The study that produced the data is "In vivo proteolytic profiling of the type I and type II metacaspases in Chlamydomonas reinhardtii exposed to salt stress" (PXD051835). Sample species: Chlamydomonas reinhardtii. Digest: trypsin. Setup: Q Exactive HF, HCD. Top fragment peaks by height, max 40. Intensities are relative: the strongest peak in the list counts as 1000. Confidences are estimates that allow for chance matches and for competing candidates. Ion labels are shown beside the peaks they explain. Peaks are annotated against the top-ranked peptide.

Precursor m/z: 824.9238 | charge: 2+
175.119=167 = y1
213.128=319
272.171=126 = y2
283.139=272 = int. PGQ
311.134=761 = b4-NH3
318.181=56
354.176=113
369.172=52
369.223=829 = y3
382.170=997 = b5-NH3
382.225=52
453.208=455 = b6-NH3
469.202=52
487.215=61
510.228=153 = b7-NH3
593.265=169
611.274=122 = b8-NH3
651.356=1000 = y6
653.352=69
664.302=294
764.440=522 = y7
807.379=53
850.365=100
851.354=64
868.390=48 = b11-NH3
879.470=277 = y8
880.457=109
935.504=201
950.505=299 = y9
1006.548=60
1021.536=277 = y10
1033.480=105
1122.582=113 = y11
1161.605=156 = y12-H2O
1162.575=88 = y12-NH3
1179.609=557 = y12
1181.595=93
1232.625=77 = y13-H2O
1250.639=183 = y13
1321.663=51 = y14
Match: QAGAAAGTAADLPGQPPR (confidence 99%)
Chemical formula: C69H113N23O24; Calculated mass: 1647.8329 Da; Matched intensity: 79%; Bond coverage: 12 of 17; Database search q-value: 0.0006; Source protein: UBX domain-containing protein (CHLRE_01g034451v5, A0A2K3E6Y7); Residues: 60-77; Species: Chlamydomonas reinhardtii